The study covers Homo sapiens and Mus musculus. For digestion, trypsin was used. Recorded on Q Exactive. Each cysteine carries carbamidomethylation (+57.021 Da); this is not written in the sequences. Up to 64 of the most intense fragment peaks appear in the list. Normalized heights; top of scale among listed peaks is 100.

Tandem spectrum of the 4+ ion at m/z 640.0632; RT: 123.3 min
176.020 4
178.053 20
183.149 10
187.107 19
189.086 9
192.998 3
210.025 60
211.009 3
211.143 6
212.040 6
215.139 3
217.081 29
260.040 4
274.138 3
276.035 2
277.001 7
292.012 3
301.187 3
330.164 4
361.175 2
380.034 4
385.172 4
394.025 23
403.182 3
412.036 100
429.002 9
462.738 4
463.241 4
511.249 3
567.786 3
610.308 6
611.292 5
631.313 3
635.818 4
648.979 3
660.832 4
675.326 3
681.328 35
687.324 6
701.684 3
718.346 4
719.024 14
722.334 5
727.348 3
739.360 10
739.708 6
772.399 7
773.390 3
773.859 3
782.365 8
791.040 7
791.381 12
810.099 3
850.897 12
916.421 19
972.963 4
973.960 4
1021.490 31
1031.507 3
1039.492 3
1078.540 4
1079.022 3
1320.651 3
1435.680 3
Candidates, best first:
* SVSELPIMHQDWLN(-17.03)GKEFKCR - moderate, 75%
* anything else - very low, 25%
Peak labels: y3 (463.241) | y4 (610.308) | y5 (739.360) | y7++ (462.738) | y8 (1021.490) | y8++ (511.249) | y9++ (567.786) | y10 (1320.651) | y10++ (660.832) | y11 (1435.680) | y11++ (718.346) | y12++ (782.365) | y13++ (850.897) | y14++ (916.421) | y14+++ (611.292) | y15++ (972.963) | y15+++ (648.979) | y16+++ (681.328) | y17+++ (719.024) | y19+++ (791.040) | b2 (187.107) | b3 (274.138) | b4 (403.182) | y5-NH3 (722.334) | y5-H2O++ (361.175) | y12-NH3++ (773.859) | b4-H2O (385.172) | b18-NH3++ (1039.492) | precursor-NH3++++ (635.818) | int(SEL) (330.164) | y19+++ isotope (791.381)